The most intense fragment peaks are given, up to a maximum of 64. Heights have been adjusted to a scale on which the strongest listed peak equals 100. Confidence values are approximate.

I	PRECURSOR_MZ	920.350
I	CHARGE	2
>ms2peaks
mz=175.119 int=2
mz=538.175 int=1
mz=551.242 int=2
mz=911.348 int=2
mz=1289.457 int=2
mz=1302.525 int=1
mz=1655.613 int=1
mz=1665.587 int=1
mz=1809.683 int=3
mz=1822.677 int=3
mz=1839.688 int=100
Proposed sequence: SPSEDEFLSC[Carbamidomethyl]DSSSDR + a sodium ion in place of a proton (+21.982 Da) (site open)
Match confidence: tentative, 40%
Precursor neutral mass: 1838.685 Da
Peak annotations:
175.119 y1 +R
551.242 y5
1302.525 y11
1655.613 y14 +SE[Cation:Na]D
538.175 b5
1289.457 b11
1665.587 b15
911.348 precursor-H2O 2+
1839.688 precursor

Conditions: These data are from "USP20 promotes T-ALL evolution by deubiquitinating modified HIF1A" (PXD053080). Taxon: Homo sapiens. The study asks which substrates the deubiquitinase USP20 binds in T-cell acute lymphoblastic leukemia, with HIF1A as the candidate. Sample details: material: cell lysate immunoprecipitate; genotype: USP20-Flag overexpression; treatment: anti-Flag (USP20-Flag) pull-down. Enzyme used for proteolysis: trypsin. MS instrument: Orbitrap Exploris 480. Fragments with a clear isotope pattern were recalculated as singly charged ions.